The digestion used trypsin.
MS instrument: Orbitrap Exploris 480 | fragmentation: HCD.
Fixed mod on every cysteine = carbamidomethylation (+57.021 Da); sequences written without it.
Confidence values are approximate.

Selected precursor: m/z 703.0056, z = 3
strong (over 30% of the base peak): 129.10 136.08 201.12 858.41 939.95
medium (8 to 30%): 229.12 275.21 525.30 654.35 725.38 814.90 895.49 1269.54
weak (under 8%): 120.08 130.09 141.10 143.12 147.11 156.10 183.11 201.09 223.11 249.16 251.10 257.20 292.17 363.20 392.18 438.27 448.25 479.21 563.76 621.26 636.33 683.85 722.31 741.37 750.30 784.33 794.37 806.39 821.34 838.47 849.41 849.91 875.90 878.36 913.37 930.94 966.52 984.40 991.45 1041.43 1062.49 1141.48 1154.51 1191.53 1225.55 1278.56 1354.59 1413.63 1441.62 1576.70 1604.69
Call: DLYSFDRDEAGLAESYKK
Certainty: almost certain, 99%
Modified residues: none
Chemical formula: C93H139N23O33
Monoisotopic mass: 2105.9906 Da
Precursor error: +2.1 ppm
Backbone bonds with an ion: 14 of 17
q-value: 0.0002
Observed mass: 2105.995 Da
Order not shown by the fragments: D1-L2, R7-E9
What each peak is:
| m/z | ion |
|---|---|
| 201.12 | a2 |
| 136.08 | imm Y |
| 858.41 | y15++ |
| 939.95 | y16++ |
| 129.10 | y1-H2O |
| 229.12 | b2 |
| 725.38 | y6 |
| 814.90 | y14++ |
| 525.30 | y4 |
| 275.21 | y2 |
| 1269.54 | b11 |
| 654.35 | y5 |
| 895.49 | y8 |
| 930.94 | y16-H2O++ |
| 147.11 | y1 |
| 683.85 | y12++ |
| 292.17 | internal YK |
| 741.37 | y13++ |
| 251.10 | internal YS |
| 849.91 | y15-NH3++ |
| 438.27 | y3 |
| 966.52 | y9 |
| 223.11 | internal YS-CO |
| 392.18 | b3 |
| 849.41 | y15-H2O++ |
| 1141.48 | b9 |
| 130.09 | y1-NH3 |
| 838.47 | y7 |
| 120.08 | imm F |
| 363.20 | y6++ |
| 201.09 | internal EA |
| 257.20 | y2-H2O |
| 636.33 | y5-H2O |
| 448.25 | y8++ |
| 479.21 | b4 |
| 806.39 | y14-NH3++ |